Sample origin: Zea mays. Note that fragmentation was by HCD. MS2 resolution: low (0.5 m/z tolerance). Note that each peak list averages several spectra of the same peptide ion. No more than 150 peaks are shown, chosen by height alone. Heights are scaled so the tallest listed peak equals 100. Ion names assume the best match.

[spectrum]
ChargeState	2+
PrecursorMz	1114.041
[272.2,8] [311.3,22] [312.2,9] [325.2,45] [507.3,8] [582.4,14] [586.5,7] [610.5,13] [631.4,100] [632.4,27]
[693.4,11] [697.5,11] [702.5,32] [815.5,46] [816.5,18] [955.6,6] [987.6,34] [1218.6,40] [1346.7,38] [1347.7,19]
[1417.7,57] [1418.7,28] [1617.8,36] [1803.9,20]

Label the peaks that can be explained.
y5 631.4
y6 702.5
y7 815.5
y9 987.6
y11 1218.6
y12 1346.7
y13 1417.7
y15 1617.8
y16 1803.9
b3 311.3
b5 610.5
b6 697.5
a5 582.4
y5 M+1 632.4
y7 M+1 816.5
y12 M+1 1347.7
y13 M+1 1418.7

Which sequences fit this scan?
VPNIWSLAQC(cam)AGDLAPAQC(cam)R
Reliability: firm

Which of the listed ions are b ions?
b3, b5 and b6.

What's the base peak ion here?
What appears at m/z 631.4 is y5, namely the last 5 residues (PAQCR), charge 1+.